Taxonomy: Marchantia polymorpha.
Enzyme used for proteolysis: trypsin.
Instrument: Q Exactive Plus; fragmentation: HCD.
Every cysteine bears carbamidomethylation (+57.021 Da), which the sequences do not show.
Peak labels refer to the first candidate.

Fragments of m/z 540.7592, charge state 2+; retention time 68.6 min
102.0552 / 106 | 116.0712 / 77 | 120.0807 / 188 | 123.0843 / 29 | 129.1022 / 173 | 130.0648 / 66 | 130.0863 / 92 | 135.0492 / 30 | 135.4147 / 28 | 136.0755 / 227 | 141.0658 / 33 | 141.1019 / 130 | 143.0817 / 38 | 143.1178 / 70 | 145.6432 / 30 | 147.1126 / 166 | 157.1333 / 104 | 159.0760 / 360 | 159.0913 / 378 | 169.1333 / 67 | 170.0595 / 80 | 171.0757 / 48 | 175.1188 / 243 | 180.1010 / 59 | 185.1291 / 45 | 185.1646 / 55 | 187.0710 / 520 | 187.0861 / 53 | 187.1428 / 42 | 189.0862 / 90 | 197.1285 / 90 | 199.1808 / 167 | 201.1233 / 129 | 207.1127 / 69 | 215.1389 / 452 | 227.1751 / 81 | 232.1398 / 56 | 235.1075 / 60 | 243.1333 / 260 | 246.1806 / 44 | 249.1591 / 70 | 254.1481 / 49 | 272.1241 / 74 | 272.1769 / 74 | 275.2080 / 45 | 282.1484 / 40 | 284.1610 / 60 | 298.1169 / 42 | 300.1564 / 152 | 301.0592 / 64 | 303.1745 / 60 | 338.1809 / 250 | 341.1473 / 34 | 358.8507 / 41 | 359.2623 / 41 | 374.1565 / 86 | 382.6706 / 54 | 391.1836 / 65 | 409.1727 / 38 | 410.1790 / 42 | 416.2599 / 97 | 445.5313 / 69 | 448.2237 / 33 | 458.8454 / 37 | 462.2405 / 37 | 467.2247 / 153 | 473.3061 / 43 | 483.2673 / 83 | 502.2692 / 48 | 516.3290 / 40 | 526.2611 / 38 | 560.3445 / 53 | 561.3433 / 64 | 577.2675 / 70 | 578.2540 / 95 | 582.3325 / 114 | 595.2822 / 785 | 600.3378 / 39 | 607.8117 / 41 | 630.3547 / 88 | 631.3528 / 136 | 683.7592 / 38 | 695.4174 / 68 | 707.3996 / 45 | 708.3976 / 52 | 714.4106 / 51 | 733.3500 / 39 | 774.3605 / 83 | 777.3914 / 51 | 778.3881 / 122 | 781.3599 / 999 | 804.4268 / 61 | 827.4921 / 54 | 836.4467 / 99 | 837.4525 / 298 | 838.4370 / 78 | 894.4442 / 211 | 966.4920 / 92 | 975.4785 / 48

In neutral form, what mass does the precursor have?
M = (m/z − 1.00728) × 2 = 1079.504 Da.

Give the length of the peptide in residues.
A total of 8 residues.

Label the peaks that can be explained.
y1+ +R = 175.12 | y2+ +Y = 338.18 | y3+ +E = 467.22 | y4+ +Q = 595.28 | y5+ +W = 781.36 | y5++ = 391.18 | y6+ +L = 894.44 | b2+ +DA = 187.07 | b3+ +L = 300.16 | y4-H2O+ = 577.27 | y4-NH3+ = 578.25 | y5-NH3++ = 382.67 | b3-H2O+ = 282.15 | a2+ = 159.08 | internal AL-CO = 157.13 | internal AL = 185.13 | Imm-E = 102.06 | Imm-Y = 136.08 | Imm-W = 159.09

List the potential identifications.
DALWQEYR
Confidence: 0.99

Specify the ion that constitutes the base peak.
m/z 781.3599 is identified as y5+, representing the last 5 residues (WQEYR), charge 1+.

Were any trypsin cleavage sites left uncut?
None.

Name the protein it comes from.
Nuclear pore complex protein Nup205 (AXG93_977s1120, A0A176WBF7), residues 1170 to 1177.